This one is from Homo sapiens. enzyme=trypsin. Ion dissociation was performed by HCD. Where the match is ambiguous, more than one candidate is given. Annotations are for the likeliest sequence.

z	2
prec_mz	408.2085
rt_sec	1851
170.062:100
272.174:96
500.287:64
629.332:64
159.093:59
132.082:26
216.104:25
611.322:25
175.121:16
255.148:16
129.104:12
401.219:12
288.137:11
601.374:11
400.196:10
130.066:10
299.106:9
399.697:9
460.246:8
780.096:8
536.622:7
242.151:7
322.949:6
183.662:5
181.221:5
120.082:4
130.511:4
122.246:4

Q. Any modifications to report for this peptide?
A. The answer is no.

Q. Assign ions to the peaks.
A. 175.121 -> y1, 272.174 -> y2, 401.219 -> y3, 500.287 -> y4, 629.332 -> y5, 255.148 -> y2-NH3, 611.322 -> y5-H2O, 288.137 -> a2, 399.697 -> parent-NH3++, 159.093 -> imm. W

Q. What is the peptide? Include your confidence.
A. WEVEPR, probability 0.99

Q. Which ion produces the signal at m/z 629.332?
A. That peak, m/z 629.332, is y5: the last 5 residues (EVEPR), charge 1+.

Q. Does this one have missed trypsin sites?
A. Count: 0.

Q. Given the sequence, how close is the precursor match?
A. The error is +6.2 ppm relative to the theoretical m/z of 408.2060.